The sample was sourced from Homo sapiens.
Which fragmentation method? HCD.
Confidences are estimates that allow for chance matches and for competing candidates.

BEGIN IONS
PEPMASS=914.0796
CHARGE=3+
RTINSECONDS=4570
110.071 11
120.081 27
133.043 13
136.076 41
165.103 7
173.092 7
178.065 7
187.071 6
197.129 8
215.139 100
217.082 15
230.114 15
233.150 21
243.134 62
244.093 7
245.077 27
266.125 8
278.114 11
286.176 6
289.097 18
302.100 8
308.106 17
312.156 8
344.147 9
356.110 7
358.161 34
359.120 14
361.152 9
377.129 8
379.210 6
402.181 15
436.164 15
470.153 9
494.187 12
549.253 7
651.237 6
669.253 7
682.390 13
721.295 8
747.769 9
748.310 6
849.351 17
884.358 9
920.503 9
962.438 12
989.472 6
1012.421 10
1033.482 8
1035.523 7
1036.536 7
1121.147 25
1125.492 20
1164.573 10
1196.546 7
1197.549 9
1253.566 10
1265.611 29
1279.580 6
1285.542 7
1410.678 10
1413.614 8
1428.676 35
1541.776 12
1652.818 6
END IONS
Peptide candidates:
* LEDEGGYFC[Carbamidomethyl]QLYTEDTHHQIATL | high, 90%
Elemental formula: C120H174N30O42S
Calculated monoisotopic mass: 2739.2123 Da
Precursor mass error: +1.7 ppm
Measured neutral mass: 2739.217 Da
Residues whose order the peaks leave open: L1-E2, E4-Q10, T16-H17, H18-A21, T22-L23
Identified fragments:
a2	215.139
b2	243.134
immonium Y	136.076
y12	1428.676
b3	358.161
y11	1265.611
immonium F	120.081
int. ED	245.077
y2	233.150
int. C[Carbamidomethyl]Q	289.097
int. FC[Carbamidomethyl]	308.106
int. C[Carbamidomethyl]QL	402.181
int. FC[Carbamidomethyl]Q	436.164
int. DT	217.082
int. DEGG	359.120
y6	682.390
immonium C(cam)	133.043
y13	1541.776
int. GGY	278.114
immonium H	110.071
y12-H2O	1410.678
y10	1164.573
y8	920.503
int. DEG	302.100
int. HQ	266.125
int. FC[Carbamidomethyl]QL	549.253
y9 isotope	1036.536
int. AT	173.092
y9	1035.523
int. EGG	244.093
int. HQI	379.210
int. EG	187.071
y3-H2O	286.176